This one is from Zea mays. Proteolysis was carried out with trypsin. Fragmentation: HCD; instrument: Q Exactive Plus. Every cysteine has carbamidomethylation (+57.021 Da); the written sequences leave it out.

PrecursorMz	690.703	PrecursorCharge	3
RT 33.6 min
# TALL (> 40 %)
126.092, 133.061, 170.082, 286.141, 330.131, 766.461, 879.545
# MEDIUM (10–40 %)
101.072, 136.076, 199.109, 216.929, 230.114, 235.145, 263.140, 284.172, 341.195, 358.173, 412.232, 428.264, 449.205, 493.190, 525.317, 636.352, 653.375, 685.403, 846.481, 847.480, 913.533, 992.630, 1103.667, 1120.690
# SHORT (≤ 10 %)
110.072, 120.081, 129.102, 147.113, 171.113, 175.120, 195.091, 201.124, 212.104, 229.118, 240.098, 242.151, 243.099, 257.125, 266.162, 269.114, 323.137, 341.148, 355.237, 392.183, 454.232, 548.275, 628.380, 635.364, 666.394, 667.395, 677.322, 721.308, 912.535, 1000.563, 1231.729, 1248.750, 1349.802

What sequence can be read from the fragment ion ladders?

The precursor ion at m/z 690.703 carries charge 3+, so its neutral mass is 2069.087 Da.

We read the y series from the C-terminus, starting from water plus a proton (19.018):
y1 147.113: +128.095 = K
y2 284.172: +137.059 = H
y3 341.195: +57.023 = G
y4 412.232: +71.037 = A
y5 525.317: +113.085 = L/I
y6 653.375: +128.058 = Q
y7 766.461: +113.086 = L/I
y8 879.545: +113.084 = L/I
y9 992.630: +113.085 = L/I
y10 1120.690: +128.060 = Q
y11 1248.750: +128.060 = Q
y12 1349.802: +101.052 = T
Delta (MH+ - last y): 720.29 = a gap, not read here

The b ions, taken from the N-terminus, build up from a proton (1.007):
b ion 330.131: +329.124 = a gap, not read here
b ion 493.190: +163.059 = Y
b ion 721.308: +228.118 = a gap that may be D + L/I, or E + V (this step gives no order)

That gives [gap 329.124]Y[gap 228.118]TQQLLLQLAGHK; these steps do not settle the rest. L is written for L/I.

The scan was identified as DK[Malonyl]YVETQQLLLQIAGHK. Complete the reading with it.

329.124 Da is DK[Malonyl], whose residues add up to 329.122.
228.118 Da is VE, whose residues add up to 228.111.
Calculated mass 2069.079 Da; observed 2069.087 Da.

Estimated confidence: 0.99
Interpreted peaks: y(1) = 147.11; y(2) = 284.17; y(3) = 341.20; y(4) = 412.23; y(5) = 525.32; y(6) = 653.38; y(7) = 766.46; y(8) = 879.55; y(9) = 992.63; y(10) = 1120.69; y(11) = 1248.75; y(12) = 1349.80; b(2) = 330.13; b(3) = 493.19; b(5) = 721.31; y(1)-H2O = 129.10; y(2)-H2O = 266.16; y(6)-NH3 = 636.35; y(10)-NH3 = 1103.67; y(11)-NH3 = 1231.73; y(12)-H2O++ = 666.39; internal-GH = 195.09; internal-VE-CO = 201.12; internal-TQ-H2O = 212.10; internal-VE = 229.12; internal-TQ = 230.11; internal-YV-CO = 235.15; internal-QL = 242.15; internal-QQ = 257.13; internal-YV = 263.14; internal-QLL = 355.24; internal-TQQ = 358.17; internal-YVE = 392.18; Imm-Q = 101.07; Imm-H = 110.07; Imm-Y = 136.08